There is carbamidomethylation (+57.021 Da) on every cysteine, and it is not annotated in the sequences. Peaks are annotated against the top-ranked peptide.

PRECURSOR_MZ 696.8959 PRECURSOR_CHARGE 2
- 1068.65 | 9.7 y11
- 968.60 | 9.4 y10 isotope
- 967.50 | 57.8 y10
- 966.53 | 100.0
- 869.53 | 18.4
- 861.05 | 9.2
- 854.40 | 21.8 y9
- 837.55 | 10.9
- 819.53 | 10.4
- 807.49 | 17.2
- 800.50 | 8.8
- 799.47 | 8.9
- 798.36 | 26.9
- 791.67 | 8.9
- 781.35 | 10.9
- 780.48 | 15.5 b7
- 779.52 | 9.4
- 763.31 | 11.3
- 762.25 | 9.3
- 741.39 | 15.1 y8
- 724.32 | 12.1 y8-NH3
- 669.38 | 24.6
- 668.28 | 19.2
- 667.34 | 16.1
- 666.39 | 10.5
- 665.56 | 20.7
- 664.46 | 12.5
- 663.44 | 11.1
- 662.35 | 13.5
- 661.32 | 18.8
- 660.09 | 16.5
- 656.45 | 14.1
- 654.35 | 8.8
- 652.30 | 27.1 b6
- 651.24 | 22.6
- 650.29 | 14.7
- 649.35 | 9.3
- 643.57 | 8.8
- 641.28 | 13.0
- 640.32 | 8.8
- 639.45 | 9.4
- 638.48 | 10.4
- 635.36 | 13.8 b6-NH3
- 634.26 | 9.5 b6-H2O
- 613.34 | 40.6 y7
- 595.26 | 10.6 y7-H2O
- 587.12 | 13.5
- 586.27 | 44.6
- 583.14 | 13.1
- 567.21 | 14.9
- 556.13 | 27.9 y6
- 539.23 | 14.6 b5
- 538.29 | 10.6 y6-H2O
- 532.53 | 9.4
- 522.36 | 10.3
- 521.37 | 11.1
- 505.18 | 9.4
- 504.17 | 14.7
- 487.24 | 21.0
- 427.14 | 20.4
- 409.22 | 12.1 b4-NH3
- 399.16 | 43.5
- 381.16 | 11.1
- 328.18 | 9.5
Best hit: NPLTLIQGPPGTGK
How sure: 0.99
Modifications: none; Formula: C62H105N17O19; Mass error: -0.0 ppm; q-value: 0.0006; Protein's organism: Trypanosoma cruzi; Measured neutral mass: 1391.777 Da

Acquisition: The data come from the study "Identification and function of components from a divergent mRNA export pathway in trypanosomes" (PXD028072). Sampled organism(s): Trypanosoma cruzi Dm28c. The proteins underwent trypsin digestion. Note that the instrument was LTQ Orbitrap XL ETD. The fragment scans are low resolution (about ±0.5 m/z).